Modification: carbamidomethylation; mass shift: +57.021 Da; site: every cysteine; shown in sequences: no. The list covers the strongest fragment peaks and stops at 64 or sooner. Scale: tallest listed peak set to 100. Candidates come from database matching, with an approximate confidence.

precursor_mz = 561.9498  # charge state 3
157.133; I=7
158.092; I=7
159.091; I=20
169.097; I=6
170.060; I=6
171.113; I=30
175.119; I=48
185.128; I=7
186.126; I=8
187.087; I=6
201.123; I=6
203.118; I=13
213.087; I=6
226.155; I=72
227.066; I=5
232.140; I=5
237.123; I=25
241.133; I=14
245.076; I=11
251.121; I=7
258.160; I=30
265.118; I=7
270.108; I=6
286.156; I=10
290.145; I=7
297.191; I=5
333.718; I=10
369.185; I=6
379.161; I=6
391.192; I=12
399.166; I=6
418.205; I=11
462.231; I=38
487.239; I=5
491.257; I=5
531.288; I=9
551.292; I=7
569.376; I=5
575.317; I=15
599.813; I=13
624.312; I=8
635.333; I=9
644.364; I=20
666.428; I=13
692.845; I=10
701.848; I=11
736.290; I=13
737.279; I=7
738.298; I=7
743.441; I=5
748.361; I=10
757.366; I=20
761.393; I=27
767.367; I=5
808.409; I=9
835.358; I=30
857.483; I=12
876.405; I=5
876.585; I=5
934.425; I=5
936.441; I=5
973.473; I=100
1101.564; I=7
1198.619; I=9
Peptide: AVEDAPKPDWLATDR (secure)
PTMs: none | Chemical formula: C74H114N20O25 | Calculated mass: 1682.8264 Da | Precursor mass error: +0.7 ppm | Intensity explained: 60% | Precursor neutral mass: 1682.828 Da | Order not shown by the fragments: A1-V2, P8-D9
What each peak is: 157.133 = internal LA-CO | 158.092 = y1-NH3+ | 159.091 = imm W | 169.097 = internal AP | 171.113 = b2+ | 175.119 = y1+ | 185.128 = internal LA | 213.087 = internal PD | 226.155 = internal PK | 227.066 = internal ED-H2O | 245.076 = internal ED | 290.145 = y2+ | 297.191 = internal APK | 391.192 = y3+ | 399.166 = internal PDW | 462.231 = y4+ | 487.239 = y8++ | 551.292 = y9++ | 575.317 = y5+ | 599.813 = y10++ | 624.312 = internal PKPDW | 635.333 = y11++ | 692.845 = y12++ | 748.361 = y13-H2O++ | 757.366 = y13++ | 761.393 = y6+ | 973.473 = y8+ | 1101.564 = y9+ | 1198.619 = y10+

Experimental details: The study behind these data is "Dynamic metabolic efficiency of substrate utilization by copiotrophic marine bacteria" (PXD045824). Organisms in this study: Alteromonas macleodii and Ruegeria pomeroyi DSS-3. Sample details: strain: DSS-3; material: cells; medium: glucose + acetate. For digestion, trypsin was used. The instrument in this experiment was Orbitrap Fusion.